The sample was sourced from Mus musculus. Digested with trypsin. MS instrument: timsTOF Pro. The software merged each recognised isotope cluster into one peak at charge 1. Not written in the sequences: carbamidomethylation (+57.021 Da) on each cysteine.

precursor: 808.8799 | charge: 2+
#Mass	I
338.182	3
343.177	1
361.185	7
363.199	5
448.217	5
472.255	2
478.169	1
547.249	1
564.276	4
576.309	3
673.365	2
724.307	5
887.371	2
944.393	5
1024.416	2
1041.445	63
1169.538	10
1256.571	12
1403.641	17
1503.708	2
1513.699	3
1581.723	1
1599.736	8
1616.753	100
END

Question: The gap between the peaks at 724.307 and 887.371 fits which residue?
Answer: The difference is 163.064, which corresponds to tyrosine (Y), residue mass 163.063.

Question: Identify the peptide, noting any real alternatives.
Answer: NVFSKPGYCPEYR [firm, 99%]

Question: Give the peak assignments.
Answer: 338.18 (y_2) | 564.28 (y_4) | 724.31 (y_5) | 887.37 (y_6) | 944.39 (y_7) | 1041.45 (y_8) | 1169.54 (y_9) | 1256.57 (y_10) | 1403.64 (y_11) | 361.19 (b_3) | 448.22 (b_4) | 576.31 (b_5) | 673.37 (b_6) | 547.25 (y_4-17) | 1024.42 (y_8-17) | 343.18 (b_3-18) | 1616.75 (prec) | 363.20 (internal FSK)

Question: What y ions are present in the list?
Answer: y2, y4, y5, y6, y7, y8, y9, y10 and y11.

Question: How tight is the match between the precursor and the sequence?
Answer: m/z calculated: 808.8799. Resulting error: 0.0 ppm.